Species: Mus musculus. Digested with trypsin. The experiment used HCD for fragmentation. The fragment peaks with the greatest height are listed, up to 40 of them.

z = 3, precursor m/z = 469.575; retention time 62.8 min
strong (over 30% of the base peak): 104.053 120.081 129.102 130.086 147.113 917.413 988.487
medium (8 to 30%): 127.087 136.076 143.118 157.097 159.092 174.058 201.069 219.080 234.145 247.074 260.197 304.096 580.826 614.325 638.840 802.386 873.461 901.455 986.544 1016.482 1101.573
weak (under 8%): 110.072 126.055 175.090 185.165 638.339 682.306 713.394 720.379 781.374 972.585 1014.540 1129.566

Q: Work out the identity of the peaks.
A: 104.053 imm. M; 129.102 y1-H2O; 130.086 y1-NH3; 147.113 y1; 219.080 a2; 247.074 b2; 260.197 y2; 304.096 b3; 580.826 y10²⁺; 638.339 y11²⁺; 638.840 y11²⁺+i; 972.585 y8

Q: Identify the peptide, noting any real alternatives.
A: MDGMTIRENVIK [0.99]

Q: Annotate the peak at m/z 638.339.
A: m/z 638.339 is labelled y11²⁺, which refers to the last 11 residues (DGMTIRENVIK), charge 2+.

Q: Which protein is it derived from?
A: Spliceosome associated factor 3, U4/U6 recycling protein (Sart3, Q9JLI8), residues 861 to 872.

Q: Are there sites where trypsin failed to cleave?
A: The peptide has 1, after R7.

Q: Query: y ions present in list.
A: y1, y2, y8, y10 and y11.